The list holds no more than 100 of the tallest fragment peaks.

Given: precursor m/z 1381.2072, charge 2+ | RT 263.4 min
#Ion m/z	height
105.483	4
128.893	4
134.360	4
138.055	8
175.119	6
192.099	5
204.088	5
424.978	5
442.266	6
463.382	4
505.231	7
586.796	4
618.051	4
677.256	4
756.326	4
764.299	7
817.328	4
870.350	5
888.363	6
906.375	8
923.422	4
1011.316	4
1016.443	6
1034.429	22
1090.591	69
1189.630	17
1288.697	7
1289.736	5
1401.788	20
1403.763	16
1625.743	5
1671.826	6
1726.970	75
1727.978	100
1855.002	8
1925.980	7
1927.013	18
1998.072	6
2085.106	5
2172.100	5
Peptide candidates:
  SQDATSSSAAQPEVIVVPLYLVNTDR picked at isotope +1, highly likely, 90%
Modifications: none; Chemical formula: C119H194N32O43; Theoretical neutral mass: 2759.3978 Da; Share of listed intensity explained: 72%; Bond coverage: 10 of 25; Neutral mass: 2760.400 Da (M+1 peak)
Assignments:
m/z 175.119: y1
m/z 505.231: y4
m/z 1090.591: y9
m/z 1189.630: y10
m/z 1288.697: y11
m/z 1401.788: y12
m/z 1726.970: y15
m/z 1855.002: y16
m/z 677.256: b7
m/z 764.299: b8
m/z 906.375: b10
m/z 1034.429: b11
m/z 817.328: b9-18
m/z 888.363: b10-18
m/z 1016.443: b11-18
m/z 1727.978: y15 iso1

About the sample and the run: Organism: Homo sapiens. The sample: fraction: 02. The enzyme used for digestion was trypsin. Spectra were acquired by HCD fragmentation.